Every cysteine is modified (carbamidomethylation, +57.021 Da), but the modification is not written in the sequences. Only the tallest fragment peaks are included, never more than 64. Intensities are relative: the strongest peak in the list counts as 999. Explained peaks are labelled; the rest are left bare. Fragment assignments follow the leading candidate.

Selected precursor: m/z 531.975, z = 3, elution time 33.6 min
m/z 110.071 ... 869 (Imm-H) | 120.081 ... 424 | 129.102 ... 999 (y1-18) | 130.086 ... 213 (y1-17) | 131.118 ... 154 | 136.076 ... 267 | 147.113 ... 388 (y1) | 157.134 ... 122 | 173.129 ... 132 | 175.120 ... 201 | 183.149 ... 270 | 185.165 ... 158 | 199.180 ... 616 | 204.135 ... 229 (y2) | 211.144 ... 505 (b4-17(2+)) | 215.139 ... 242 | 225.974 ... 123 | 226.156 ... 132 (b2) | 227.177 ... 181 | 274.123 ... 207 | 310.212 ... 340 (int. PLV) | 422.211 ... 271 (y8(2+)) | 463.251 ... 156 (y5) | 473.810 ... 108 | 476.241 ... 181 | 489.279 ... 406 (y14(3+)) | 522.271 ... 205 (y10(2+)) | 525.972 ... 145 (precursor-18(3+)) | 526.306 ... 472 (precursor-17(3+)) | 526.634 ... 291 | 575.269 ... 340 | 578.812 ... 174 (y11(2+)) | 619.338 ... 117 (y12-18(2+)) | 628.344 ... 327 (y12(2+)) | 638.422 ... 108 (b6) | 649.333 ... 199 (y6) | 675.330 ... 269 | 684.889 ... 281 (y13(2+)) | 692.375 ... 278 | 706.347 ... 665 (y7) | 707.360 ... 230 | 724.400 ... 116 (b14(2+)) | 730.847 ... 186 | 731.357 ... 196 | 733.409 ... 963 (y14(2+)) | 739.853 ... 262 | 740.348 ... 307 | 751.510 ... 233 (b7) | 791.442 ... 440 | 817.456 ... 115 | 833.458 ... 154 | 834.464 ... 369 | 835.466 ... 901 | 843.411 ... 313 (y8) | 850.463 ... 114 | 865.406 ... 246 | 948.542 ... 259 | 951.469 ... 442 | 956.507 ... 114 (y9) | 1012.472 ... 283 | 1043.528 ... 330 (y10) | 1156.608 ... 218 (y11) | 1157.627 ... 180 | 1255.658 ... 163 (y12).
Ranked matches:
#1 KPLVLSLHGWTGTGK	confident
Chemical formula: C74H120N20O19
Explained intensity: 51%
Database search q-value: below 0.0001
Order taken from the database: T11-T13

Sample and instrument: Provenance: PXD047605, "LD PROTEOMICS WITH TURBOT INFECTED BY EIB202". Organism of origin: Scophthalmus maximus. The proteins underwent trypsin digestion. The measurements used Q Exactive HF as the mass spectrometer and HCD for fragmentation.